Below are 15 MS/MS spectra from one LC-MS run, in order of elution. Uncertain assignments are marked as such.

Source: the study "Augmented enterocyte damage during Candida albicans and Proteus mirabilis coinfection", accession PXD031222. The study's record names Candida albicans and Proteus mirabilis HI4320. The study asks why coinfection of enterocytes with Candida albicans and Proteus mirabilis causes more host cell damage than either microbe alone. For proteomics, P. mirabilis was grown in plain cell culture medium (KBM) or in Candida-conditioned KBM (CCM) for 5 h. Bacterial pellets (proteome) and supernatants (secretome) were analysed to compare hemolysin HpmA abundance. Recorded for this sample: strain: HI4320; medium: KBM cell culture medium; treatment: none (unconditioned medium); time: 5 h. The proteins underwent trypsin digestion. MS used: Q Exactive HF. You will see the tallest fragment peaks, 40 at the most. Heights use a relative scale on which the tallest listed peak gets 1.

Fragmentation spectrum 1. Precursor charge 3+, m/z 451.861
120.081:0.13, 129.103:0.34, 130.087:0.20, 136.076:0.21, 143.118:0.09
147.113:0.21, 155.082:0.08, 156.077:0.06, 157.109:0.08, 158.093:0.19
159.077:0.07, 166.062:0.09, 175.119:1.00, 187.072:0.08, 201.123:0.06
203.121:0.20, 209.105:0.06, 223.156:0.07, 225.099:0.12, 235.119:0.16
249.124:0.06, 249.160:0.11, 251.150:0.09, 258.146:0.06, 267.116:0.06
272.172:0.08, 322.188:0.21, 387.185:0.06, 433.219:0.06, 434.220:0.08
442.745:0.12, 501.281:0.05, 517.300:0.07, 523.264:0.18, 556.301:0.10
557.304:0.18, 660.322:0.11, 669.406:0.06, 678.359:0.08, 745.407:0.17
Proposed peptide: MVESSC[+57.0215]HAYNR [0.90]
Theoretical neutral mass: 1352.5602 Da
Matched intensity: 36%
Neutral mass: 1352.561 Da
Stretches of unproven order: M1-C6, A8-N10
Peak labels: y1 = 175.119; y4 = 523.264; y5 = 660.322; y1-H2O = 157.109; y1-NH3 = 158.093; a2 = 203.121; Imm-Y = 136.076

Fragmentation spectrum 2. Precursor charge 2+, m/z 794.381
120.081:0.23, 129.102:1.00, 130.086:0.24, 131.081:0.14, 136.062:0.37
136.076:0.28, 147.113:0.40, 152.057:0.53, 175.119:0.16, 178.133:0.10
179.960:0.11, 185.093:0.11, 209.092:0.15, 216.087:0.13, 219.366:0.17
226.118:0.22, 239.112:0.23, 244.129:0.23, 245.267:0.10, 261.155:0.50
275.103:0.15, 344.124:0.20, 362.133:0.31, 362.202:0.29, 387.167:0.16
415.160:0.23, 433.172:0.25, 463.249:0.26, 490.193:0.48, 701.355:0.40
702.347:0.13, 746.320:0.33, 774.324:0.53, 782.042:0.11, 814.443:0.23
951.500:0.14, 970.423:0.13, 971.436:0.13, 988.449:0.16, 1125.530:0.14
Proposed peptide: [-17.0265]-QYSAGFHITHTTNK [0.99]
Theoretical neutral mass: 1586.7478 Da
Matched intensity: 71%
Neutral mass: 1586.747 Da
Stretches of unproven order: Q1-Y2
Peak labels: y1 = 147.113; y2 = 261.155; y3 = 362.202; y4 = 463.249; y6 = 701.355; y7 = 814.443; y8 = 951.500; b2 = 275.103; b3 = 362.133; b4 = 433.172; b5 = 490.193; b7 = 774.324; b9 = 988.449; y1-H2O = 129.102; y1-NH3 = 130.086; y2-NH3 = 244.129; b3-H2O = 344.124; b4-H2O = 415.160; b9-NH3 = 971.436; a7 = 746.320; internal TH = 239.112; Imm-F = 120.081; Imm-Y = 136.076

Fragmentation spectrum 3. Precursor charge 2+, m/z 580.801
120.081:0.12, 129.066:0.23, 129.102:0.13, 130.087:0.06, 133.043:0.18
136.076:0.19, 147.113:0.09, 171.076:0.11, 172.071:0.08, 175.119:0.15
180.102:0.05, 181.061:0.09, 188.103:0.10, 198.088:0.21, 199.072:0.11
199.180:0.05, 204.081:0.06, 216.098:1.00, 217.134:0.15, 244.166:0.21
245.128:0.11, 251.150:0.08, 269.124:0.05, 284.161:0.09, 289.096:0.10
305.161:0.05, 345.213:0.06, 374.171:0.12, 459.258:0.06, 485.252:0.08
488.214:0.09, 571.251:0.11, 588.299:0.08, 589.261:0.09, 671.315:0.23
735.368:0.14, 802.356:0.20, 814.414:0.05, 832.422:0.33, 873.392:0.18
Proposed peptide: TNLPFENTPK [0.99]
Theoretical neutral mass: 1159.5873 Da
Matched intensity: 59%
Neutral mass: 1159.587 Da
Stretches of unproven order: T1-N2
Peak labels: y1 = 147.113; y2 = 244.166; y3 = 345.213; y4 = 459.258; y5 = 588.299; y6 = 735.368; y7 = 832.422; b2 = 216.098; y1-H2O = 129.102; y1-NH3 = 130.087; y7-H2O = 814.414; b2-H2O = 198.088; b2-NH3 = 199.072; a2 = 188.103; internal PF-CO = 217.134; internal PF = 245.128; internal PFE = 374.171; internal PFEN = 488.214; internal PFENT = 589.261; Imm-F = 120.081

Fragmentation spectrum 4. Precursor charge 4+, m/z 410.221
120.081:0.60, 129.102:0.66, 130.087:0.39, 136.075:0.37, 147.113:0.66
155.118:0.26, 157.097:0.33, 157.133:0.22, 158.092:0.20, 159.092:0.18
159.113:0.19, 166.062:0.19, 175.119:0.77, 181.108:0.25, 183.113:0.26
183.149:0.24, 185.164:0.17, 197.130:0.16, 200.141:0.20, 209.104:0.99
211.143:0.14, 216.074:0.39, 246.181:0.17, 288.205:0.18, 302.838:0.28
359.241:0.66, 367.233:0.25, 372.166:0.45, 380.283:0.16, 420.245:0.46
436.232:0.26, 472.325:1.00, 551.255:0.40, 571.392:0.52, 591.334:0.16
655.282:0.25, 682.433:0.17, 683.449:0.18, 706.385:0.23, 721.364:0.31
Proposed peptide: AHYPDAHITLVSSVK [0.99]
Theoretical neutral mass: 1636.8573 Da
Matched intensity: 35%
Neutral mass: 1636.855 Da
Stretches of unproven order: A1-H2, P4-A6, H7-V11
Peak labels: y1 = 147.113; y2 = 246.181; y4 = 420.245; b2 = 209.104; b3 = 372.166; b6 = 655.282; y1-H2O = 129.102; y1-NH3 = 130.087; y13-H2O^2+ = 706.385; a2 = 181.108; Imm-Y = 136.075

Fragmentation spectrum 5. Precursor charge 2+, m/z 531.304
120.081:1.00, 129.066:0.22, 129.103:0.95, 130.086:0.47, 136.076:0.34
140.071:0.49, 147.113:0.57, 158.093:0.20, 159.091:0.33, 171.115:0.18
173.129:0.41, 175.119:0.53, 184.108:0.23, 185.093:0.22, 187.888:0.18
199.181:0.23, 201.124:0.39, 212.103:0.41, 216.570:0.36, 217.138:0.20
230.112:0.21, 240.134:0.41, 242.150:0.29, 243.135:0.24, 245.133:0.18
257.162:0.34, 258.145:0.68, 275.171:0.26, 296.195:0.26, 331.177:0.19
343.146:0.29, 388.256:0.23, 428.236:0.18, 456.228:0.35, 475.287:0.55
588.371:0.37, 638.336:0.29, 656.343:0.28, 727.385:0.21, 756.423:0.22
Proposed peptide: QTMLLSLQK [0.99]
Theoretical neutral mass: 1060.5951 Da
Matched intensity: 43%
Neutral mass: 1060.593 Da
Stretches of unproven order: Q1-T2, M3-L4
Peak labels: y1 = 147.113; y2 = 275.171; y3 = 388.256; y4 = 475.287; y5 = 588.371; b2 = 230.112; y1-H2O = 129.103; y1-NH3 = 130.086; y2-H2O = 257.162; y2-NH3 = 258.145; b2-H2O = 212.103; b3-H2O = 343.146; b4-H2O = 456.228; b6-H2O = 656.343

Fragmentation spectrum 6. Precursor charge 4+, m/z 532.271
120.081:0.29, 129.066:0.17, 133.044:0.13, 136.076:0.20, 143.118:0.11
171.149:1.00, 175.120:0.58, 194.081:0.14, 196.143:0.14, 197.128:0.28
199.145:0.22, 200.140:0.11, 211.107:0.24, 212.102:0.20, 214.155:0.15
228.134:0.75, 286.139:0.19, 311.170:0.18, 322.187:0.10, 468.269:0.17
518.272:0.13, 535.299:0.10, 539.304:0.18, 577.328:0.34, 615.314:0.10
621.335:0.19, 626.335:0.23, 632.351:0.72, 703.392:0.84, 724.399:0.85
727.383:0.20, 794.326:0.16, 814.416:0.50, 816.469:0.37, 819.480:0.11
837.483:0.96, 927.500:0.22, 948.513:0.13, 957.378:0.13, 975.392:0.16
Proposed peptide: VVVDC[+57.0215]AHGATYHIAPNVFR [0.90]
Theoretical neutral mass: 2125.0527 Da
Matched intensity: 41%
Neutral mass: 2125.055 Da
Stretches of unproven order: V3-H12, N16-V17
Peak labels: y1 = 175.120; y2 = 322.187; y4 = 535.299; y5 = 632.351; y6 = 703.392; y7 = 816.469; b2 = 199.145; y4-NH3 = 518.272; a2 = 171.149; internal PNV = 311.170; Imm-F = 120.081; Imm-C(cam) = 133.044; Imm-Y = 136.076

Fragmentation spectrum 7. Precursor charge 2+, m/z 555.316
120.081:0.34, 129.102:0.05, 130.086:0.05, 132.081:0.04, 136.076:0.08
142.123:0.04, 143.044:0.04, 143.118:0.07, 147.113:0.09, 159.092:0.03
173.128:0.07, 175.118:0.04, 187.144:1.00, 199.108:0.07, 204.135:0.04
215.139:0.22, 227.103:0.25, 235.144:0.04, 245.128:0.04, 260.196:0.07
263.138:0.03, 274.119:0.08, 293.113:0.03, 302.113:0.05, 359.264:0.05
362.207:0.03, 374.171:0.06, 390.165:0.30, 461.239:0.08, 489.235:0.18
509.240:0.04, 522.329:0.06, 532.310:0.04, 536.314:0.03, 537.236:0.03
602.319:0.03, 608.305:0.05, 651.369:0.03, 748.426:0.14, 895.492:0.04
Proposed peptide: TLFPEYVIK [0.99]
Theoretical neutral mass: 1108.6168 Da
Matched intensity: 82%
Neutral mass: 1108.617 Da
Stretches of unproven order: T1-L2
Peak labels: y1 = 147.113; y2 = 260.196; y3 = 359.264; y4 = 522.329; y5 = 651.369; y6 = 748.426; y7 = 895.492; b2 = 215.139; b3 = 362.207; y1-H2O = 129.102; y1-NH3 = 130.086; a2 = 187.144; internal PE-CO = 199.108; internal PE = 227.103; internal YV-CO = 235.144; internal FP = 245.128; internal YV = 263.138; internal EY = 293.113; internal FPE = 374.171; internal PEY = 390.165; internal PEYV = 489.235; internal FPEY = 537.236; internal PEYVI = 602.319; Imm-F = 120.081; Imm-Y = 136.076

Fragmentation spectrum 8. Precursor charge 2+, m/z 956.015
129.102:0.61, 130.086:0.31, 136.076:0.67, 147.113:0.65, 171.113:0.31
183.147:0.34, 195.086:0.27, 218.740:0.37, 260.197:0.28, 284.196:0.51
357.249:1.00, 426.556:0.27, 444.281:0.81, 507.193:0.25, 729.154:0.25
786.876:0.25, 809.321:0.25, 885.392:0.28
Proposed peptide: GLIAEHDNELYIVSPLK [0.90]
Theoretical neutral mass: 1910.0149 Da
Matched intensity: 67%
Neutral mass: 1910.015 Da
Stretches of unproven order: G1-L2, A4-V13
Peak labels: y1 = 147.113; y2 = 260.197; y3 = 357.249; y4 = 444.281; b2 = 171.113; b3 = 284.196; y1-H2O = 129.102; y1-NH3 = 130.086; Imm-Y = 136.076

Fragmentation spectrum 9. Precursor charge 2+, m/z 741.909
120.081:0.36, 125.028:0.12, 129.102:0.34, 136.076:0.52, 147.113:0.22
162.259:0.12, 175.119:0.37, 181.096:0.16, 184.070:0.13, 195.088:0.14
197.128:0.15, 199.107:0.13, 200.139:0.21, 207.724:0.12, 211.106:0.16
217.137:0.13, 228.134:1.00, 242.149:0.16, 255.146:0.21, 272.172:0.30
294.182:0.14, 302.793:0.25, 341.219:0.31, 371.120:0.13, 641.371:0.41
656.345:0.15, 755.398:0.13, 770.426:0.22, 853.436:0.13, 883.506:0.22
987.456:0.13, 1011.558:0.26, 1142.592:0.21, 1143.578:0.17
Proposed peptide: LNIMQLEGAQLPR [0.99]
Theoretical neutral mass: 1481.8024 Da
Matched intensity: 51%
Neutral mass: 1481.803 Da
Stretches of unproven order: L1-N2, G8-L11
Peak labels: y1 = 175.119; y2 = 272.172; y6 = 641.371; y7 = 770.426; y8 = 883.506; y9 = 1011.558; y10 = 1142.592; b2 = 228.134; b3 = 341.219; y2-NH3 = 255.146; b2-NH3 = 211.106; a2 = 200.139; internal QL = 242.149

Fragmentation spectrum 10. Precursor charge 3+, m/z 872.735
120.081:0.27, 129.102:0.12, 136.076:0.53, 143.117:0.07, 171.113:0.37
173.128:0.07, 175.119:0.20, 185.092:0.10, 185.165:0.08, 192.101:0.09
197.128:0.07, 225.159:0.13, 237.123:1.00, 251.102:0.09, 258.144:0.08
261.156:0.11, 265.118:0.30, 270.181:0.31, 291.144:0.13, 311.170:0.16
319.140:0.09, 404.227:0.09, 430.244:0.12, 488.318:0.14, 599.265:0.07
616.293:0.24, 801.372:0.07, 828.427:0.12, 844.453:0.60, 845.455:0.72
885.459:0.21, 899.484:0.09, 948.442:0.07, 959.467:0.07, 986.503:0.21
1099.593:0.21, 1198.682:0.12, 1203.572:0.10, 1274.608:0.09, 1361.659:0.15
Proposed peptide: TYYSIGGGFIVDEEHFGQPEENK [0.60]; or none of these [0.40]
Neutral mass: 2615.183 Da
Peak labels: y2 = 261.156; y5 = 616.293; y7 = 801.372; y8 = 948.442; b2 = 265.118; y1-H2O = 129.102; y5-NH3 = 599.265; a2 = 237.123; internal SIG = 258.144; internal GGGF = 319.140; Imm-F = 120.081; Imm-Y = 136.076

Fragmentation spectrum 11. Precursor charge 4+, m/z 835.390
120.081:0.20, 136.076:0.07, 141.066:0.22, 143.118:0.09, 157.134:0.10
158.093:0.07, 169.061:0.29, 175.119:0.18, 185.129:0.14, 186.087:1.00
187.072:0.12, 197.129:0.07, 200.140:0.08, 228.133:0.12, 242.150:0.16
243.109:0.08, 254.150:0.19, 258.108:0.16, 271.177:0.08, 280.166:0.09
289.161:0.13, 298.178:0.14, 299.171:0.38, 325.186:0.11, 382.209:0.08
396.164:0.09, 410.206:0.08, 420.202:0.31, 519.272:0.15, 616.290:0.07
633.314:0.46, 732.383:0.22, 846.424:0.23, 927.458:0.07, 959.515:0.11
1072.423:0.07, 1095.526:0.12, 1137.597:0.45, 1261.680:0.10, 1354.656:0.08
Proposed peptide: ANLAGLM[+15.9949]DGYFHHEADIEGGQHLNVNVMNR [0.90]
Theoretical neutral mass: 3337.5357 Da
Matched intensity: 70%
Neutral mass: 3337.531 Da
Stretches of unproven order: A1-N2, A4-H22
Peak labels: y1 = 175.119; y2 = 289.161; y3 = 420.202; y4 = 519.272; y5 = 633.314; y6 = 732.383; y7 = 846.424; y8 = 959.515; b2 = 186.087; b3 = 299.171; y5-NH3 = 616.290; b2-NH3 = 169.061; b5-NH3 = 410.206; a2 = 158.093; a3 = 271.177; internal LA-CO = 157.134; internal LA = 185.129; internal AD = 187.072; internal NL-CO = 200.140; internal NL = 228.133; internal LAG = 242.150; internal GGQ = 243.109; Imm-F = 120.081; Imm-Y = 136.076

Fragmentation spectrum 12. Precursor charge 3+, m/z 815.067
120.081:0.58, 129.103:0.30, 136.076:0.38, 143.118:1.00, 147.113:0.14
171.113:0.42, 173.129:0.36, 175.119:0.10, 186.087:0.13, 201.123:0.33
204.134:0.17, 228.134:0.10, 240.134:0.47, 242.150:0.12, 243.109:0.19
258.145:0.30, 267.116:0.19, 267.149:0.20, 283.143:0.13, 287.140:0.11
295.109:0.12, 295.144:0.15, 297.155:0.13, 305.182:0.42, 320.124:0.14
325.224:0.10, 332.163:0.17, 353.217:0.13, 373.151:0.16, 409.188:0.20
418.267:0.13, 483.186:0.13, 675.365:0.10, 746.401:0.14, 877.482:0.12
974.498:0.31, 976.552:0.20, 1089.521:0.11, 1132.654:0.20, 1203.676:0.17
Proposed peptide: AVSLMYFGDLEKDPMAEQITGK [0.90]
Theoretical neutral mass: 2442.1811 Da
Matched intensity: 70%
Neutral mass: 2442.179 Da
Stretches of unproven order: A1-V2, L4-K12, P14-M15, E17-Q18
Peak labels: y1 = 147.113; y2 = 204.134; y3 = 305.182; y4 = 418.267; y6 = 675.365; y7 = 746.401; y9 = 974.498; y10 = 1089.521; b2 = 171.113; b3 = 258.145; y1-H2O = 129.103; y4-NH3^2+ = 201.123; b3-H2O = 240.134; b4-H2O = 353.217; a2 = 143.118; internal QI = 242.150; internal MY-CO = 267.116; internal MY = 295.109; internal FGD = 320.124; internal SLM = 332.163; internal YFGD = 483.186; Imm-F = 120.081; Imm-Y = 136.076

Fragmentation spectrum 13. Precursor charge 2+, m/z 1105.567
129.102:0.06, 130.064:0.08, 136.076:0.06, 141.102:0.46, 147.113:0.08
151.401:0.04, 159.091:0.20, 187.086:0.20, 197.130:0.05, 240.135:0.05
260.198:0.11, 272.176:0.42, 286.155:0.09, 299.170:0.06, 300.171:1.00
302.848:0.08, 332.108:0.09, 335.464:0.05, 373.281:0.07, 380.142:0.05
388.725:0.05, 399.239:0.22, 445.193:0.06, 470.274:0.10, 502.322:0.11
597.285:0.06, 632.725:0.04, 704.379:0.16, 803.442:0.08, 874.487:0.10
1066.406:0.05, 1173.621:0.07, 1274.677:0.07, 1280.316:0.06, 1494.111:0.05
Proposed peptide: LWVASTDYTGEIAVSDEILK [0.99]
Theoretical neutral mass: 2209.1154 Da
Matched intensity: 70%
Neutral mass: 2209.119 Da
Stretches of unproven order: L1-W2, S5-Y8, G10-I12, S15-D16
Peak labels: y1 = 147.113; y2 = 260.198; y3 = 373.281; y4 = 502.322; y6 = 704.379; y7 = 803.442; y8 = 874.487; y11 = 1173.621; y12 = 1274.677; b2 = 300.171; b3 = 399.239; b4 = 470.274; y1-H2O = 129.102; a2 = 272.176; internal WV = 286.155; internal SDE = 332.108; internal TDY = 380.142; internal SDEI = 445.193; Imm-Y = 136.076; Imm-W = 159.091

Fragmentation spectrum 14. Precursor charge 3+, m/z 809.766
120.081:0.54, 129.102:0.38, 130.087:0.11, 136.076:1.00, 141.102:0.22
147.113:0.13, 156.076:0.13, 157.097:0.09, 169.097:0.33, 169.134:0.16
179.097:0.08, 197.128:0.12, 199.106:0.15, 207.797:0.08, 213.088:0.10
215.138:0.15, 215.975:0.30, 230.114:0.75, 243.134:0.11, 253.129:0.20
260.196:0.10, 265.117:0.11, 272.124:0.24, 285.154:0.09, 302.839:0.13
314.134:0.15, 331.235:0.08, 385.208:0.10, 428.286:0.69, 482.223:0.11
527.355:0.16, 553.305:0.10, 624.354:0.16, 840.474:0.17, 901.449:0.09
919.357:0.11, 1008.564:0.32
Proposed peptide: GVQAM[+15.9949]LDAVIEYLPAPTDVPAIK [0.90]
Theoretical neutral mass: 2426.2767 Da
Matched intensity: 61%
Neutral mass: 2426.276 Da
Stretches of unproven order: G1-V2, A4-V9, I10-L13, P14-A15, P16-D18
Peak labels: y1 = 147.113; y2 = 260.196; y3 = 331.235; y4 = 428.286; y5 = 527.355; y8 = 840.474; y10 = 1008.564; b2 = 157.097; b3 = 285.154; b9 = 901.449; y1-NH3 = 130.087; a2 = 129.102; internal PA-CO = 141.102; internal PA = 169.097; internal VP-CO = 169.134; internal VP = 197.128; internal PT = 199.106; internal IE-CO = 215.138; internal IE = 243.134; internal PTD = 314.134; internal PAPTD = 482.223; Imm-Y = 136.076

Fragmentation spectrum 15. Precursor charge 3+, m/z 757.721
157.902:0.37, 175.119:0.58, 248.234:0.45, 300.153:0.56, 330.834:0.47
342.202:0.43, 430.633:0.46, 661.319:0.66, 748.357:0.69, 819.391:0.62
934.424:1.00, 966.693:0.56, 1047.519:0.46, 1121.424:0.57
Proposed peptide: LDLAQAEAIADLIDASSEQAAR [0.90]
Theoretical neutral mass: 2270.1390 Da
Matched intensity: 64%
Neutral mass: 2270.141 Da
Stretches of unproven order: L1-L3, A4-L12, S17-A21
Peak labels: y1 = 175.119; y6 = 661.319; y7 = 748.357; y8 = 819.391; y9 = 934.424; y10 = 1047.519; b3 = 342.202; internal DLA = 300.153